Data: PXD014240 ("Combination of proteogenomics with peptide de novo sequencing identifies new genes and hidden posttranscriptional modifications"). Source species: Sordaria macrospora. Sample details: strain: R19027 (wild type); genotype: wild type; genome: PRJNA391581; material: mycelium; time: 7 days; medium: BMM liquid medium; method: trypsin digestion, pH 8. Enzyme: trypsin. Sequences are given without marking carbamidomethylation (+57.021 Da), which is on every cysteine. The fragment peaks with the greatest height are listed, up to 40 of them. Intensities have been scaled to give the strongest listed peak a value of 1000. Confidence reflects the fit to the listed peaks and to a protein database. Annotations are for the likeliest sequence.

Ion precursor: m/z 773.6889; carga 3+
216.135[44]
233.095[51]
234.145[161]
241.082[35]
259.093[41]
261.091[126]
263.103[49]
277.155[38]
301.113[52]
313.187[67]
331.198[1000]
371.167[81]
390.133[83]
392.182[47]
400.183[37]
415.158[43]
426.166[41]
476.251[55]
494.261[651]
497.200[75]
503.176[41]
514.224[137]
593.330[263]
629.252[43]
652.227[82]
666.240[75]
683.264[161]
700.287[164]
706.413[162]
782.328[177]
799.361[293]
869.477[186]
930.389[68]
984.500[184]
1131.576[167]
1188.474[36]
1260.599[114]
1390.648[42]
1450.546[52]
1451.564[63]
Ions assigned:
ion	m/z
y2	234.15
y3	331.20
y4	494.26
y5	593.33
y6	706.41
y7	869.48
y8	984.50
y9	1131.58
y10	1260.60
b3	301.11
b4	415.16
b5	514.22
b6	629.25
b7	700.29
b8	799.36
b9	930.39
b11	1188.47
y2-H2O	216.14
y3-H2O	313.19
y4-H2O	476.25
b5-NH3	497.20
b7-NH3	683.26
b8-NH3	782.33
int(ME-CO)	233.10
int(EE-H2O)	241.08
int(EE)	259.09
int(ME)	261.09
int(FD)	263.10
int(YI)	277.16
int(MEE)	390.13
int(DYI)	392.18
int(ADNV)	400.18
int(FDY)	426.17
Peptide candidates:
1) NADNVDAVMEEFDYIVYPSK [0.99]
Formula: C103H151N23O36S
Monoisotopic mass: 2318.0413 Da
Precursor mass error: +1.5 ppm
Share of listed intensity explained: 92%
Bonds covered: 16 of 19
Source protein: Fatty acid synthase subunit alpha (SMACR_00841, A0A8S8ZM27)
Location: 1138-1157